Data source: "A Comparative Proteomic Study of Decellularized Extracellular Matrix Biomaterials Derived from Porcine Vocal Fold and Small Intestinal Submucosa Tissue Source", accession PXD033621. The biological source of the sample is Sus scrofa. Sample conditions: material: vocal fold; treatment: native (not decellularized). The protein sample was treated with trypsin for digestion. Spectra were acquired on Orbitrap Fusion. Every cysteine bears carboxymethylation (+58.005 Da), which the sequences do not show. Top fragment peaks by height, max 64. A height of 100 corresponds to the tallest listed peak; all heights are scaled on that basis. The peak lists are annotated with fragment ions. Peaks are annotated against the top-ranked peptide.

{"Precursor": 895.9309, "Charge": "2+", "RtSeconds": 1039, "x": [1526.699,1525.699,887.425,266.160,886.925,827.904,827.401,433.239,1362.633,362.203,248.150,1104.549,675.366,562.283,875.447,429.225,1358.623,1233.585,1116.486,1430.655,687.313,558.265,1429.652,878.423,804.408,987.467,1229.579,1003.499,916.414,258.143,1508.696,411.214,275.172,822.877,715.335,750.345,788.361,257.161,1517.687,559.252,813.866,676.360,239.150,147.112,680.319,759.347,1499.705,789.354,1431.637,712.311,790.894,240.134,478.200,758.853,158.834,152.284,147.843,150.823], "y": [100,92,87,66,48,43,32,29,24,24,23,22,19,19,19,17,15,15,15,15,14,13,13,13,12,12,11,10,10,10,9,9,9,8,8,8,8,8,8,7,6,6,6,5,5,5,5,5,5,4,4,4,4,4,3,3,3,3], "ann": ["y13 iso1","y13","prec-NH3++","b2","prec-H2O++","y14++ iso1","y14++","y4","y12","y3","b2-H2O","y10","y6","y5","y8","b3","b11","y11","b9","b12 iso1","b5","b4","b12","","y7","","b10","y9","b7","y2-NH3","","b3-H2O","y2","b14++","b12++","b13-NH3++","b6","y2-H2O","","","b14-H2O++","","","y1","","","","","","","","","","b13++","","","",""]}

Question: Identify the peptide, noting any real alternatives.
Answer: HKYEETQAELEASQK (confidence 99%)

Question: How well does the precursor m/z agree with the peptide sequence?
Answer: Computed m/z 895.9314, giving -0.6 ppm error.

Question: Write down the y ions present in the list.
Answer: y1, y2, y3, y4, y5, y6, y7, y8, y9, y10, y11, y12, y13 and y14.

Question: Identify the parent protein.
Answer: Myosin-4 (MYH4, Q9TV62), residues 1460 to 1474; number of other genes with the same peptide: 4.

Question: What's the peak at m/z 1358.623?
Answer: The annotation at m/z 1358.623 is b11, which stands for the first 11 residues (HKYEETQAELE), charge 1+.